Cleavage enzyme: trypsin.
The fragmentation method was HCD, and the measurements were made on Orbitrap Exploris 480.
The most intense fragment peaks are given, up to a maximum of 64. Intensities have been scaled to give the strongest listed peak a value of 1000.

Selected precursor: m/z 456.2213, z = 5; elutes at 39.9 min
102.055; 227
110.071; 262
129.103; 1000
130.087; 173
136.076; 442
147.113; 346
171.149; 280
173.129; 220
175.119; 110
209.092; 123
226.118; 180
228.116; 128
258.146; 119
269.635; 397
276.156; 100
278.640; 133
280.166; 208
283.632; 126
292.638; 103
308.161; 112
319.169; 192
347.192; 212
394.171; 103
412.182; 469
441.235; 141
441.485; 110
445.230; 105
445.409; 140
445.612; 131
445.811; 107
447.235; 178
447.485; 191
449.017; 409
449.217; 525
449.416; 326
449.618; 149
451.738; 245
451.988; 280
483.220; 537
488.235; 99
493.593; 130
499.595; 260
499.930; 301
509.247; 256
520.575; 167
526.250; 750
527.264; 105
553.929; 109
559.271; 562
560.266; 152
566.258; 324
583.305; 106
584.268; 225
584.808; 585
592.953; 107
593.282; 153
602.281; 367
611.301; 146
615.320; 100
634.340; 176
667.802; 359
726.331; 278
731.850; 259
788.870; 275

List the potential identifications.
EGKDATVNKMGEYKDYTAEK
Match confidence: very strong

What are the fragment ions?
y1-18 (129.103) | y13^3 (526.250) | y14^3 (559.271) | b5-18 (483.220) | b4-18 (412.182) | immonium Y (136.076) | b6 (602.281) | y11^2 (667.802) | y1 (147.113) | y6 (726.331) | y13^2 (788.870) | y12^2 (731.850) | y8^2 (509.247) | a1 (102.055) | b6-18 (584.268) | y3 (347.192) | y1-17 (130.087) | y15^3 iso1 (593.282) | y5 (611.301) | y2-18 (258.146) | y15^3 (592.953) | b6-18^2 (292.638) | y2 (276.156) | y12^3 (488.235)

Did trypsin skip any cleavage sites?
3 missed: after K3, K9 and K14.

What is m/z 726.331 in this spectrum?
The peak at m/z 726.331 belongs to y6, i.e. the last 6 residues (DYTAEK), charge 1+.

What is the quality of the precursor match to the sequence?
A theoretical m/z of 456.2199 puts the error at +3.1 ppm.

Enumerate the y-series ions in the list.
y1, y2, y3, y5, y6, y8, y11, y12, y13, y14 and y15.